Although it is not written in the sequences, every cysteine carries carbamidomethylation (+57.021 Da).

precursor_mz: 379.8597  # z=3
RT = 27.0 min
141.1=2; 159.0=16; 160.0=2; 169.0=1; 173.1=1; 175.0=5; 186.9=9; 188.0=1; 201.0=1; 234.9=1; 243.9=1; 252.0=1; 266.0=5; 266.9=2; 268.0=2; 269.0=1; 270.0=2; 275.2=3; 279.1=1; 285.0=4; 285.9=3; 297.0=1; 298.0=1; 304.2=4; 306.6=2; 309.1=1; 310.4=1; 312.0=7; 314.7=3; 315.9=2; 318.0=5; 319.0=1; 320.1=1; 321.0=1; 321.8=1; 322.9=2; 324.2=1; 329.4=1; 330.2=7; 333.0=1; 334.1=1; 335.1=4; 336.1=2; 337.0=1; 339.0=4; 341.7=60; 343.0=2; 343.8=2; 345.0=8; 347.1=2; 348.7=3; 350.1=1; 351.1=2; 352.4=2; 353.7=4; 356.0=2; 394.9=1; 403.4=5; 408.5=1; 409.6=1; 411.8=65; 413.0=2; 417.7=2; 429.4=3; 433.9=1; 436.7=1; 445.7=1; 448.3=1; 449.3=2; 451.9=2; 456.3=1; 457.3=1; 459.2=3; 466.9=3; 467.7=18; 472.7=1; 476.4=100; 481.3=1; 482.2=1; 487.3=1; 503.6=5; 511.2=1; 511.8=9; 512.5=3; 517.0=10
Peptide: DAEYRKAER (confidence 99%)
Theoretical neutral mass: 1136.5574 Da
Precursor error: -0.1 ppm
Share of listed intensity explained: 63%
Cleavages seen: 5 of 8
Taxon: Schizosaccharomyces pombe
Observed mass: 1136.557 Da
Peak assignments: 175.0 y(1) +R, 304.2 y(2) +E, 411.8 y(6)^2+, 476.4 y(7)^2+ +E, 511.8 y(8)^2+ +A, 341.7 y(8)^3+, 186.9 b(2) +DA, 159.0 a(2), 467.7 y(7)-NH3^2+ or y(7)-H2O^2+

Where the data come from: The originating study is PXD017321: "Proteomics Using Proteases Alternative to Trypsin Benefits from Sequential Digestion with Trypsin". Sample origin: Schizosaccharomyces pombe OY26. Experimental condition: strain: oy26; material: whole cell lysate; extract: in-gel digest with AspN. Proteins were subjected to digestion with Asp-N. Spectra were recorded on LTQ Orbitrap Elite using CID fragmentation. Expect fragment mass errors of up to 0.5 m/z.